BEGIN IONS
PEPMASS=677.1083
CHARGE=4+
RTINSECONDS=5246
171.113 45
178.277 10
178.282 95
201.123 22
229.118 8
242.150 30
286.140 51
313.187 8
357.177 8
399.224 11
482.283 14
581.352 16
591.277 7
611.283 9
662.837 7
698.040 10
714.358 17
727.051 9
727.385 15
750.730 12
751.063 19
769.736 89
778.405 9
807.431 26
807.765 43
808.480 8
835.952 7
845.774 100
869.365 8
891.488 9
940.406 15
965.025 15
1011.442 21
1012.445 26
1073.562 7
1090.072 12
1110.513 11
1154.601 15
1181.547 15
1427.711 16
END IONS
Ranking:
1. AVDLGASYFILKPFDMENLVGHIR [99%]
PTMs: none
Chemical formula: C125H193N31O34S
Cleavages seen: 13 of 23
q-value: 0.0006
Protein: Stage 0 sporulation protein A (spo0A, P06534)
Observed mass: 2704.404 Da
Order taken from the database: A1-V2, P13-E17, N18-L19, G21-R24
Fragment ions: 845.774 -> y22 3+, 769.736 -> y20 3+, 286.140 -> b3, 171.113 -> b2, 807.765 -> y21 3+ isotope, 242.150 -> int LGA, 807.431 -> y21 3+, 201.123 -> int DL-CO, 751.063 -> y19 3+ isotope, 714.358 -> y12 2+, 1427.711 -> y12, 581.352 -> y5, 727.385 -> y18 3+ isotope, 965.025 -> y16 2+, 482.283 -> y4, 750.730 -> y19 3+, 1090.072 -> y18 2+, 399.224 -> b4, 698.040 -> y17 3+, 727.051 -> y18 3+, 891.488 -> y15 2+, 778.405 -> y13 2+, 808.480 -> y7, 357.177 -> int ENL, 229.118 -> int DL

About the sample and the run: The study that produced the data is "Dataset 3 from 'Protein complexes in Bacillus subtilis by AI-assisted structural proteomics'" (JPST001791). The specimen is from Bacillus subtilis subsp. subtilis str. 168. The sample: strain: 168; material: cells, soluble proteome; treatment: in-cell crosslinking with DSSO; extract: crosslinked peptides enriched by cation exchange and size exclusion chromatography. The peptides result from digestion with trypsin. MS instrument: Orbitrap Fusion Lumos.